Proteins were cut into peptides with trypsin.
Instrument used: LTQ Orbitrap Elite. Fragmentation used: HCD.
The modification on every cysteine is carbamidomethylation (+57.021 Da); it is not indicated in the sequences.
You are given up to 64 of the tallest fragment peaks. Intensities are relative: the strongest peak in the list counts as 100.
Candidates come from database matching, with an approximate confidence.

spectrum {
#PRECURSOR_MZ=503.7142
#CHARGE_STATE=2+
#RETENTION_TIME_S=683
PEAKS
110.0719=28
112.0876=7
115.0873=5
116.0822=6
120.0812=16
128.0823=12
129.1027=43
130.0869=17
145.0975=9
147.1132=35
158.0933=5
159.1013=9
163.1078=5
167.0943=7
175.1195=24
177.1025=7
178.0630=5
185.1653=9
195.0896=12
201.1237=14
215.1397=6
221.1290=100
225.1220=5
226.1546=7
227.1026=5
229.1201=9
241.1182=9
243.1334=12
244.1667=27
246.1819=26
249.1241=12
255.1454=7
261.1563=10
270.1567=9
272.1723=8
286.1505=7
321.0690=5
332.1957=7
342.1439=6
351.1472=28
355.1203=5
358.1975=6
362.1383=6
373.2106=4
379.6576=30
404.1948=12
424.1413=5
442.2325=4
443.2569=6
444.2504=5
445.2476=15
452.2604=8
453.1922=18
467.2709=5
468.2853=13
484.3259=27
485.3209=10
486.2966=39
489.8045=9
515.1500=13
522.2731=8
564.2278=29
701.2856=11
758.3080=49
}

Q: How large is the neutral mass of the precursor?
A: 1005.414 Da, from (m/z − 1.00728) × 2.

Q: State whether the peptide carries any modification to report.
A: No reportable modification.

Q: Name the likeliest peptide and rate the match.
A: TFGHCCPK [confident, 99%]

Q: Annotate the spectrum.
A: 147.11 = y1; 244.17 = y2; 404.19 = y3; 564.23 = y4; 701.29 = y5; 351.15 = y5(2+); 758.31 = y6; 379.66 = y6(2+); 453.19 = y7(2+); 249.12 = b2; 129.10 = y1-18; 130.09 = y1-17; 226.15 = y2-18; 221.13 = a2; 167.09 = internal GH-28; 195.09 = internal GH; 321.07 = internal CC; 355.12 = internal GHC; 515.15 = internal GHCC; 110.07 = immonium H; 120.08 = immonium F

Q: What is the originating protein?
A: Adenylosuccinate lyase (ADSL, P30566), residues 94 to 101.

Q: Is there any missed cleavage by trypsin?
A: Missed sites: 0.

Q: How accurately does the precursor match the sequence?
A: The calculated m/z equals 503.7153; accordingly, the error equals -2.2 ppm.